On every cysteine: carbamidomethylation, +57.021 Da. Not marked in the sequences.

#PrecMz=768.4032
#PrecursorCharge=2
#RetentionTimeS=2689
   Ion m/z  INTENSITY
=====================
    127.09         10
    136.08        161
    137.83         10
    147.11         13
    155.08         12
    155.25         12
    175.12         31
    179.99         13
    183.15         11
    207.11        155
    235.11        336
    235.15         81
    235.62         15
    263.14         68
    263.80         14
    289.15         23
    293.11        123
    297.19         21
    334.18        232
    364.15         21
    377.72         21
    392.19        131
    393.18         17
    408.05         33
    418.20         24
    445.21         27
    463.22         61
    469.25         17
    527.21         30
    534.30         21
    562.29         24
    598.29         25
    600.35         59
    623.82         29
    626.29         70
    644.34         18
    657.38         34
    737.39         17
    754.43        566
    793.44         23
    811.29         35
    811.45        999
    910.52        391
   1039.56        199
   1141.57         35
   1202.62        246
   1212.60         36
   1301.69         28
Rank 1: AYVYEVGPGPGGITR
P(correct): 99%
Modified residues: none | Chemical formula: C70H106N18O21 | Precursor error: +9.0 ppm | Backbone bonds with an ion: 9 of 14 | From protein: Dimethyladenosine transferase 1, mitochondrial (TFB1M, Q8WVM0) | Protein positions: 57-71 | Precursor neutral mass: 1534.792 Da | Stretches of unproven order: A1-Y2, P10-T14
Fragment assignments:
ion	m/z
int GP-CO	127.09
immonium Y	136.08
int GP	155.08
y1	175.12
a2	207.11
b2	235.11
int YV-CO	235.15
int YV	263.14
int YE	293.11
b3	334.18
y8(2+)	377.72
int VYE	392.19
a5	598.29
y6	600.35
b5	626.29
y7	657.38
y8-NH3	737.39
y8	754.43
y9-H2O	793.44
y9	811.45
y10	910.52
y11	1039.56
y12	1202.62
y13	1301.69

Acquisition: Source organism: Homo sapiens. Fragmented by HCD.